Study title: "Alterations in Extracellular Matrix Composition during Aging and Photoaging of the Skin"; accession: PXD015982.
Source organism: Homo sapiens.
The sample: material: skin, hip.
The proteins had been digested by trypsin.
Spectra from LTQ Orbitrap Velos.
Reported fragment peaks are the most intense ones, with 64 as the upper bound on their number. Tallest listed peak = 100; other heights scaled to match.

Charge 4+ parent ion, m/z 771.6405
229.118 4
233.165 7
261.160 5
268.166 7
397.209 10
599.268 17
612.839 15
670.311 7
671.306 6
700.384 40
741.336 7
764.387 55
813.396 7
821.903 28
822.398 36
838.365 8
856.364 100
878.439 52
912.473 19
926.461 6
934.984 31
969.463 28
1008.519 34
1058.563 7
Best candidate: PAVESDAADIVFLIDSSEGVRPDGFAHIR
Assignment confidence: 99%
Modified residues: none
Calculated monoisotopic mass: 3082.5360 Da
Precursor error: -1.0 ppm
Matched intensity: 98%
Protein: Collagen alpha-3(VI) chain (COL6A3, P12111)
Precursor neutral mass: 3082.533 Da
Peptide ends: one end was not made by the enzyme
Residues whose order the peaks leave open: P1-V3, S5-D6, S16-E18, G19-R21, P22-D23, G24-R29
Labelled peaks: y6 (700.384), y8 (912.473), y11^2+ (612.839), y14^2+ (764.387), y15^2+ (821.903), y16^2+ (878.439), y17^2+ (934.984), y18^2+ (1008.519), b3 (268.166), b4 (397.209), b6 (599.268), b7 (670.311), b8 (741.336), b9 (856.364), b10 (969.463), y15-NH3^2+ (813.396), y17-NH3^2+ (926.461), b9-H2O (838.365), internal-VE (229.118), internal-FL-CO (233.165), internal-FL (261.160), y15^2+ 13C (822.398)